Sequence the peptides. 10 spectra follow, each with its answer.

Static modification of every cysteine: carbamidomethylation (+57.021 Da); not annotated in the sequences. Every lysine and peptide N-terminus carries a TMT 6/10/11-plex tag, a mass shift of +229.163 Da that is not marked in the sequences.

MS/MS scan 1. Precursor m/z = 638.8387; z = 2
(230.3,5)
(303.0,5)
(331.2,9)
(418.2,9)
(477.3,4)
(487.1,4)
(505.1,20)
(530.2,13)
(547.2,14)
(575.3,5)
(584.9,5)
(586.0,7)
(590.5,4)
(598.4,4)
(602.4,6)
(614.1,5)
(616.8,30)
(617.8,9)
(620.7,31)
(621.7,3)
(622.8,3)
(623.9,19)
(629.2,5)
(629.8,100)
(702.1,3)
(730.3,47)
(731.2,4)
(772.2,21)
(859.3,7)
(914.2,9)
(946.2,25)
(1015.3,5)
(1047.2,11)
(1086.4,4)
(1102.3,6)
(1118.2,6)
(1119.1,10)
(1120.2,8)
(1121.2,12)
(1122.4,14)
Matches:
#1 TSSPQPSTSR 0.99
Precursor mass error: +0.5 ppm | From protein: Activating molecule in BECN1-regulated autophagy protein 1 (Ambra1, A2AH22) | Residues: 1204-1213 | Species: Mus musculus
Fragment assignments: 303.0 a1; 331.2 b1; 418.2 b2; 477.3 a3; 487.1 b3-18; 505.1 b3; 530.2 y5-17; 547.2 y5; 602.4 b4; 629.8 p-18^2; 730.3 b5; 731.2 b5 M+1; 772.2 y7; 859.3 y8; 914.2 b7; 946.2 y9; 1015.3 b8; 1102.3 b9

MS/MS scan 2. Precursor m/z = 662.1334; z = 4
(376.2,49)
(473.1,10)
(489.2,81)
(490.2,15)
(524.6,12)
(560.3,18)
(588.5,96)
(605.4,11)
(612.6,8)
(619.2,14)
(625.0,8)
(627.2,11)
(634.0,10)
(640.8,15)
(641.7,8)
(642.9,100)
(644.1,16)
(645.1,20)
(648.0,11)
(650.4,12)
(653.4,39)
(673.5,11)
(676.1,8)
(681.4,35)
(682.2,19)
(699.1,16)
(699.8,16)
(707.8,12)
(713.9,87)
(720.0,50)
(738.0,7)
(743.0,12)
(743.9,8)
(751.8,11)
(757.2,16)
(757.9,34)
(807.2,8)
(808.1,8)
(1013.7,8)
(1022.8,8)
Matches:
#1 NLIQNMNNIISFPLDSLLK 0.90
Precursor mass error: +0.6 ppm | From protein: Arf-GAP with SH3 domain, ANK repeat and PH domain-containing protein 2 (Asap2, Q7SIG6) | Residues: 114-132 | Species: Mus musculus
Fragment assignments: 376.2 y1; 489.2 y2; 490.2 y2 M+1; 625.0 y9^2; 634.0 b9-18^2; 642.9 b9^2; 681.4 y10^2; 699.8 b10^2; 738.0 y11^2; 743.0 b11^2; 1013.7 b16-18^2; 1022.8 b16^2

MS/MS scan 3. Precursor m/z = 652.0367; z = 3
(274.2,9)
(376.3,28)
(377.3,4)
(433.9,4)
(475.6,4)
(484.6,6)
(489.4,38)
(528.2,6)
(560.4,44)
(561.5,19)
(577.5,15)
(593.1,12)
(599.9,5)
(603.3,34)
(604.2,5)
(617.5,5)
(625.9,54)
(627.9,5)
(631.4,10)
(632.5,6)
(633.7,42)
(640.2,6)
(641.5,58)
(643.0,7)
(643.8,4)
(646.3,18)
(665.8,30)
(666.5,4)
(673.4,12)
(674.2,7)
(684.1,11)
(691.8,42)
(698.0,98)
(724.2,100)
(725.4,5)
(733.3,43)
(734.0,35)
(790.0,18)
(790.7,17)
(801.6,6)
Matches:
#1 WHNQATGEQIAIK 0.99
Precursor mass error: +2.3 ppm | From protein: Inhibitor of nuclear factor kappa-B kinase subunit beta (Ikbkb, O88351) | Residues: 32-44 | Species: Mus musculus
Fragment assignments: 376.3 y1; 377.3 y1 M+1; 433.9 b5^2; 489.4 y2; 560.4 y3; 561.5 y3 M+1; 577.5 b8^2; 641.5 b9^2; 646.3 p-18^3; 673.4 y4; 674.2 y4 M+1; 698.0 b10^2; 733.3 b11^2; 790.0 b12^2; 801.6 y5

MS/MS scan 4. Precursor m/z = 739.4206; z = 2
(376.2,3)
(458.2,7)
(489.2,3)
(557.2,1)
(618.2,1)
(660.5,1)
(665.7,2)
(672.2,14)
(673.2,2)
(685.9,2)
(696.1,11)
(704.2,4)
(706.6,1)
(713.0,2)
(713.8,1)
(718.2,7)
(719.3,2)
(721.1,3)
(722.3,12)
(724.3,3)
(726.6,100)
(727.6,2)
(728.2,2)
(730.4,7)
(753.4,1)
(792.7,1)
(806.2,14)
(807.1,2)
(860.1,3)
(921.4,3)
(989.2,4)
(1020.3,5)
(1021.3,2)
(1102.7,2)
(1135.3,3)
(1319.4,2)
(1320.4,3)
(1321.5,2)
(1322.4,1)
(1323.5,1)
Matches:
#1 IDVDGMELK 0.99
Precursor mass error: +0.2 ppm | From protein: FYVE, RhoGEF and PH domain-containing protein 1 (Fgd1, P52734) | Residues: 638-646 | Species: Mus musculus
Fragment assignments: 376.2 y1; 458.2 b2; 489.2 y2; 618.2 y3; 672.2 b4; 673.2 b4 M+1; 730.4 p-18^2; 806.2 y5; 807.1 y5 M+1; 860.1 b6; 921.4 y6; 989.2 b7; 1020.3 y7; 1021.3 y7 M+1; 1135.3 y8

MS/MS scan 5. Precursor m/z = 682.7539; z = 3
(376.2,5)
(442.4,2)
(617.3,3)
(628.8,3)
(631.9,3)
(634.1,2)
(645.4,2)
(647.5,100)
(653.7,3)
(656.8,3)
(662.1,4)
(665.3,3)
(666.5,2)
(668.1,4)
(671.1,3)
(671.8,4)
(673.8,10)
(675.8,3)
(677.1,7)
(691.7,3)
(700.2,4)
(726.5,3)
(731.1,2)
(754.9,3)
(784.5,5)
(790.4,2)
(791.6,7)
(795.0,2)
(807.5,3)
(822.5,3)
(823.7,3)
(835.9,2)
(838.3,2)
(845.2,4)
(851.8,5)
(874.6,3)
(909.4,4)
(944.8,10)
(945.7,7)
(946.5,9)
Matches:
#1 DLNIVVVSVAGAFRK 0.90
Precursor mass error: -0.2 ppm | From protein: Atlastin-2 (Atl2, Q6PA06) | Residues: 91-105 | Species: Mus musculus
Fragment assignments: 376.2 y1; 631.9 y10^2; 784.5 b5; 795.0 y13^2; 807.5 y5

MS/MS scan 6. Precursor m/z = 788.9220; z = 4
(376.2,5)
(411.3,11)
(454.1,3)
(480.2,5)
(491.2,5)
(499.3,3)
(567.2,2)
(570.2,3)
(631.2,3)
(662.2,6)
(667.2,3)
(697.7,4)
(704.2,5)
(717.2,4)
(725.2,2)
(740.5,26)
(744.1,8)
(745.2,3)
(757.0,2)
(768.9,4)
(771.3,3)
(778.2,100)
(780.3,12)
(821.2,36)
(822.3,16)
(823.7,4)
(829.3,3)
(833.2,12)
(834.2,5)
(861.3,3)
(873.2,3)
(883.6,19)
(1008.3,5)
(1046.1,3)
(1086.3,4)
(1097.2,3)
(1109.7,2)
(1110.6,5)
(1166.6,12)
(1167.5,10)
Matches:
#1 HGSGESSAPLRVETQPEVQLPGPAPNIR 0.90
Precursor mass error: +0.4 ppm | From protein: Neogenin (Neo1, P97798) | Residues: 550-577 | Species: Mus musculus
Fragment assignments: 411.3 y8^2; 499.3 y4; 740.5 b19^3; 768.9 b13^2; 778.2 b20^3; 821.2 y8; 822.3 y8 M+1; 883.6 b15^2; 1046.1 b18^2; 1166.6 b20^2

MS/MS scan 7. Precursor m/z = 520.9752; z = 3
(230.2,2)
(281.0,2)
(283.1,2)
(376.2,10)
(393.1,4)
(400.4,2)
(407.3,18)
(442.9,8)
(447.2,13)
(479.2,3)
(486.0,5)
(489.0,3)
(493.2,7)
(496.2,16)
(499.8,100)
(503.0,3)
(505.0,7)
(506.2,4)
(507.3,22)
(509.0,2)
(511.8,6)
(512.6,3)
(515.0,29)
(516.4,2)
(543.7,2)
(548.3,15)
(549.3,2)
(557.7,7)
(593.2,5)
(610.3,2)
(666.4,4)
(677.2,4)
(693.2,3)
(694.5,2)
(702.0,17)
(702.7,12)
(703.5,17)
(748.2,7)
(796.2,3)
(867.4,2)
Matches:
#1 RLQGEAETAK 0.99
Precursor mass error: +0.0 ppm | From protein: Sterile alpha motif domain-containing protein 12 (Samd12, Q0VE29) | Residues: 55-64 | Species: Mus musculus
Fragment assignments: 376.2 y1; 407.3 b5^2; 442.9 b6^2; 447.2 y2; 507.3 b7^2; 515.0 p-18^3; 548.3 y3; 549.3 y3 M+1; 557.7 b8^2; 593.2 b9^2; 610.3 b3-17; 666.4 b4-18; 748.2 y5

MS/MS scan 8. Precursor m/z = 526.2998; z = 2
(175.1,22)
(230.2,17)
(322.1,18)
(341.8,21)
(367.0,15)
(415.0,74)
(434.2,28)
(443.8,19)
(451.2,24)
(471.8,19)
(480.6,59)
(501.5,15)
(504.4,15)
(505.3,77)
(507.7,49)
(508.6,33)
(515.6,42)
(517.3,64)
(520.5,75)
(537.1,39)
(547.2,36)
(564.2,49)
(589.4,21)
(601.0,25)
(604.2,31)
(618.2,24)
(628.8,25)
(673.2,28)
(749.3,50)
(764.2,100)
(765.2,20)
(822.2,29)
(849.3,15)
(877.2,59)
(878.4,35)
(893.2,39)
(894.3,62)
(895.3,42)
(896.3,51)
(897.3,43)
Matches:
#1 GFLGCIR 0.99
Precursor mass error: +0.3 ppm
Fragment assignments: 175.1 y1; 434.2 b2; 505.3 y4; 517.3 p-18^2; 547.2 b3; 604.2 b4; 618.2 y5; 764.2 b5; 849.3 a6; 877.2 b6; 878.4 b6 M+1

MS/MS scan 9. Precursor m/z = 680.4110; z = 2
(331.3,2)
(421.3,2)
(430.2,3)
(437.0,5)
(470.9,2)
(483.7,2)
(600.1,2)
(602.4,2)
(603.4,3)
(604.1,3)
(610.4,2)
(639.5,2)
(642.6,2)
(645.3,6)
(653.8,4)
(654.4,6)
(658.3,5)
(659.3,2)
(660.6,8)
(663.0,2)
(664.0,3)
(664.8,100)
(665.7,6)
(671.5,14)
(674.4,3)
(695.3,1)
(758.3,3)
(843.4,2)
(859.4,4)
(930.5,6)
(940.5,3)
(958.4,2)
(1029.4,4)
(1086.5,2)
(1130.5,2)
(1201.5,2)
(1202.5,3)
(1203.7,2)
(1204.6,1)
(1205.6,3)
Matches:
#1 TVSQLTVQVR 0.99
Precursor mass error: -0.7 ppm | From protein: Monocarboxylate transporter 14 (Slc16a14, Q8K1C7) | Residues: 287-296 | Species: Mus musculus
Fragment assignments: 331.3 b1; 430.2 b2; 602.4 y5; 645.3 b4; 671.5 p-18^2; 758.3 b5; 843.4 y7; 859.4 b6; 940.5 b7-18; 1029.4 y9; 1086.5 b8

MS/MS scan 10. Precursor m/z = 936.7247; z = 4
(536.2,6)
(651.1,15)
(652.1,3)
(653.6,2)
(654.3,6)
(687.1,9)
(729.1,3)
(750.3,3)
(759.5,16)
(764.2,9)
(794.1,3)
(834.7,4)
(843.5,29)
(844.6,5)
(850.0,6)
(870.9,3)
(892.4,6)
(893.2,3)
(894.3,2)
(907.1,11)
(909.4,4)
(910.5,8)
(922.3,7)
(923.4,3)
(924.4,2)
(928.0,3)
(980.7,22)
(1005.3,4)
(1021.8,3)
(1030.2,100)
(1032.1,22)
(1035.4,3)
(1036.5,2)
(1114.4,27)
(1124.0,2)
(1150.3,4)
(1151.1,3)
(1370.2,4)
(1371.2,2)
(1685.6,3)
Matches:
#1 NWPEEHYATVELNFVPAPGQTELQLDCK 0.90
Precursor mass error: -0.3 ppm | From protein: Activator of 90 kDa heat shock protein ATPase homolog 2 (Ahsa2, Q8N9S3) | Residues: 271-298 | Species: Mus musculus
Fragment assignments: 536.2 y2; 651.1 y3; 652.1 y3 M+1; 759.5 y11^2; 764.2 y4; 843.5 y13^2; 850.0 b12^2; 892.4 y5; 893.2 y5 M+1; 907.1 b13^2; 980.7 b14^2; 1030.2 b15^2; 1114.4 b17^2; 1370.2 b22^2; 1685.6 y13

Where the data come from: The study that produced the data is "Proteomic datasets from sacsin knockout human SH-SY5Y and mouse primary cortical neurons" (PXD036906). The sample comes from Mus musculus. The sample was digested using trypsin. Spectra were acquired by CID fragmentation. Fragment tolerance: 0.5 m/z.